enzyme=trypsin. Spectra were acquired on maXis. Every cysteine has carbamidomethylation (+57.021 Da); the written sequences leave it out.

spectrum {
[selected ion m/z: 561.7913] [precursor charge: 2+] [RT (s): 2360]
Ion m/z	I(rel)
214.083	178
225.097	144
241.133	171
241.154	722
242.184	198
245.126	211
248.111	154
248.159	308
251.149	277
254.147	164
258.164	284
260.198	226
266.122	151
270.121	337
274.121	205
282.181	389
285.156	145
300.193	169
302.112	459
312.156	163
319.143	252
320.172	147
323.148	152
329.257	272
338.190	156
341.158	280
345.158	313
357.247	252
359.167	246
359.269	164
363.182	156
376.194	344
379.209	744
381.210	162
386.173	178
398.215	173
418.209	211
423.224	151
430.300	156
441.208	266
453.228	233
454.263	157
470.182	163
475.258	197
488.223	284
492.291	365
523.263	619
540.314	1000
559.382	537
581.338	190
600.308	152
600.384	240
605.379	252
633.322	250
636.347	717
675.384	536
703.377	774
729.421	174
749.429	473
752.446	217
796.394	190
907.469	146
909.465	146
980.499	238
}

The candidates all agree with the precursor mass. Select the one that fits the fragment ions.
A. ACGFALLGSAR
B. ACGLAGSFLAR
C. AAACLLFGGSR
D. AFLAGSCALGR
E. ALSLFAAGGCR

(C)
Count of matched b and y ions: 0 for A, 0 for B, 6 for C, 0 for D and 0 for E.

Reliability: 99%
Matched peaks: 376.19 (y4), 523.26 (y5), 636.35 (y6), 749.43 (y7), 909.47 (y8), 980.50 (y9), 245.13 (y2-NH3), 359.17 (y4-NH3)